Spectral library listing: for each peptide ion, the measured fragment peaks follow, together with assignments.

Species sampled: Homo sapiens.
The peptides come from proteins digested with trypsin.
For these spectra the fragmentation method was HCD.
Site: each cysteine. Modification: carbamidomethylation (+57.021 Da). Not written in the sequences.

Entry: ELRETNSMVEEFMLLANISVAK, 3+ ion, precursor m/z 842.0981
102.055 : 16% = a1+;
104.053 : 28% = imm(M);
120.081 : 81% = imm(F);
129.102 : 14% = y1-H2O+;
130.086 : 11% = y1-NH3+;
136.075 : 14%;
147.112 : 19% = y1+;
200.139 : 10% = y2-H2O+;
218.149 : 30% = y2+;
229.118 : 21% = internal VE;
259.091 : 30% = internal EE;
299.170 : 17% = internal LAN;
317.217 : 25% = y3+;
358.159 : 14% = internal VEE;
368.192 : 11%;
404.249 : 52% = y4+;
406.160 : 12% = internal EEF;
467.259 : 11%;
517.333 : 14% = y5+;
530.756 : 18% = b9++;
595.278 : 25% = b10++;
631.375 : 43% = y6+;
659.799 : 33% = b11++;
702.412 : 100% = y7+;
733.333 : 11% = b12++;
812.386 : 11% = b7-H2O+;
815.495 : 78% = y8+;
830.397 : 34% = b7+;
928.579 : 54% = y9+;
933.441 : 16% = a8+;
943.422 : 10% = b8-H2O+;
961.437 : 75% = b8+;
1032.509 : 18% = a9+;
1059.619 : 29% = y10+;
1060.502 : 48% = b9+;
1098.589 : 10%;
1189.546 : 30% = b10+;
1206.687 : 12% = y11+;
1318.589 : 60% = b11+;
1465.637 : 15%
P(correct): 0.99

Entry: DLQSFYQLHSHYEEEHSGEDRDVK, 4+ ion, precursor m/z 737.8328
129.102 : 8% = y1-H2O+;
136.076 : 5% = imm(Y);
141.102 : 4%;
147.113 : 6% = y1+;
183.113 : 8%;
198.087 : 3% = internal QS-H2O;
201.124 : 100% = a2+;
216.098 : 4% = internal QS;
228.171 : 5% = y2-H2O+;
229.118 : 30% = b2+;
242.150 : 3% = internal LQ;
246.145 : 5%;
246.181 : 39% = y2+;
292.129 : 4% = internal YQ;
339.167 : 4% = b3-H2O+;
357.177 : 12% = b3+;
426.199 : 6% = b4-H2O+;
444.209 : 6% = b4+;
517.310 : 7% = y4+;
521.750 : 5% = y9++;
573.269 : 3% = b5-H2O+;
586.270 : 4% = y10++;
632.334 : 3% = y5+;
676.305 : 5%;
676.552 : 11%;
676.802 : 11%;
786.687 : 10% = y19+++;
818.403 : 5% = y7+;
820.010 : 4%;
835.709 : 8% = y20+++;
858.712 : 6%;
864.719 : 33% = y21+++;
895.724 : 5%;
901.410 : 6%;
901.731 : 23%;
905.434 : 6% = y8+;
907.407 : 10% = y22+++;
977.422 : 6% = y16++;
1033.965 : 3% = y17++;
1173.985 : 5%
P(correct): 0.99